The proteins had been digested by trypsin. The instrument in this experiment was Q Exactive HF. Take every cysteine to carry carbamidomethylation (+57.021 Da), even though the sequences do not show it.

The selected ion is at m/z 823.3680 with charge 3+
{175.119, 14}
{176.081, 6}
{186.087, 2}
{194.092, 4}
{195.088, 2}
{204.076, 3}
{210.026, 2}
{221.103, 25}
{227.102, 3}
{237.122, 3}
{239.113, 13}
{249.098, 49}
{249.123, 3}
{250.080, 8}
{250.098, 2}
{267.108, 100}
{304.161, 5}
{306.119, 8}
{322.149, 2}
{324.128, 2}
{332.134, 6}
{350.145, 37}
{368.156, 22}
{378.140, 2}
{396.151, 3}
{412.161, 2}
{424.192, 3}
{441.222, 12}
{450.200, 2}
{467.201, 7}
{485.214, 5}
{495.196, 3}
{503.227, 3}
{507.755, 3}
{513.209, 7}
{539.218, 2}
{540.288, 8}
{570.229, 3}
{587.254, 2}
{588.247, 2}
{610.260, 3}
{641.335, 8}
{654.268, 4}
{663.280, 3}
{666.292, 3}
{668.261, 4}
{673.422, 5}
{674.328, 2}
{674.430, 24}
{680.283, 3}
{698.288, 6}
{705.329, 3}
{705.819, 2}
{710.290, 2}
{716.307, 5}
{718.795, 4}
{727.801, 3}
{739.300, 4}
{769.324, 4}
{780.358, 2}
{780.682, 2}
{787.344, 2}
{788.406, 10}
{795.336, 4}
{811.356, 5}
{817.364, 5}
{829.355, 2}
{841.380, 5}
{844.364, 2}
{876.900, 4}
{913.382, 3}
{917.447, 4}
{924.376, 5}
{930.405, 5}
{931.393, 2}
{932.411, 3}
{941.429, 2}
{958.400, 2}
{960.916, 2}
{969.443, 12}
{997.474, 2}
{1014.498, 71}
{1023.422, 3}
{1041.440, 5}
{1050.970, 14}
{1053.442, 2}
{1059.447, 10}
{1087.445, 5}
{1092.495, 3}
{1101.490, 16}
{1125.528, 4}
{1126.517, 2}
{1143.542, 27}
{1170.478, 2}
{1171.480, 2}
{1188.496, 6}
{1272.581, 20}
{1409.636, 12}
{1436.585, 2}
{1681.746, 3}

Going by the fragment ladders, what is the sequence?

Since the precursor at m/z 823.3680 has charge 3+, its neutral mass is 2467.082 Da.

Reading the y ions from the C-terminus, with water plus a proton (19.018) as the start:
y1 175.119: +156.101 = R
y2 304.161: +129.042 = E
y3 441.222: +137.061 = H
y4 540.288: +99.066 = V
y5 641.335: +101.047 = T
y6 788.406: +147.071 = F
y7 917.447: +129.041 = E
y8 1014.498: +97.051 = P
y9 1143.542: +129.044 = E
y10 1272.581: +129.039 = E
y11 1409.636: +137.055 = H
y(n) 1681.746: +272.110 = an unresolved gap
End of the y ladder to MH+: 786.34 = an unresolved gap

Reading from the N-terminal end, the b series starts at a proton (1.007):
b2 267.108: +266.101 = maybe E + H; order not shown
b3 368.156: +101.048 = T
b5 588.247: +220.091 = maybe G + Y; order not shown
b6 716.307: +128.060 = Q
b7 787.344: +71.037 = A
b8 844.364: +57.020 = G
b9 931.393: +87.029 = S
b10 1059.447: +128.054 = Q

Together the steps give [gap 266.101]T[gap 220.091]QAGSQHEEPEFTVHER, with each open stretch written as its mass.

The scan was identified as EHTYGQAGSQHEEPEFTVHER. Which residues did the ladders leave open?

266.101 = EH (calculated 266.102)
220.091 = YG (calculated 220.085)
Calculated mass 2467.079 Da; observed 2467.082 Da.

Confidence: 99%
Ions assigned:
175.119 → y1 +R
304.161 → y2 +E
441.222 → y3 +H
540.288 → y4 +V
641.335 → y5 +T
788.406 → y6 +F
917.447 → y7 +E
1014.498 → y8 +P
507.755 → y8^2
1143.542 → y9 +E
1272.581 → y10 +E
1409.636 → y11 +H
705.329 → y11^2
1681.746 → y14 +GSQ
841.380 → y14^2
876.900 → y15^2 +A
969.443 → y17^2 +GQ
1050.970 → y18^2 +Y
1101.490 → y19^2 +T
780.358 → y20^3 +H
267.108 → b2 +EH
368.156 → b3 +T
588.247 → b5 +YG
716.307 → b6 +Q
787.344 → b7 +A
844.364 → b8 +G
931.393 → b9 +S
1059.447 → b10 +Q
663.280 → b12^2 +HE
727.801 → b13^2 +E
424.192 → y3-17
997.474 → y8-17
1125.528 → y9-18
1126.517 → y9-17
932.411 → y16-17^2
960.916 → y17-17^2
1092.495 → y19-18^2
249.098 → b2-18
350.145 → b3-18
513.209 → b4-18
570.229 → b5-18
698.288 → b6-18
769.324 → b7-18
913.382 → b9-18
1041.440 → b10-18
654.268 → b12-18^2
1436.585 → b13-18
718.795 → b13-18^2
239.113 → a2
817.364 → parent-18^3
186.087 → int GQ
227.102 → int EP
249.123 → int FT
378.140 → int HEE-18
396.151 → int HEE
450.200 → int TYGQ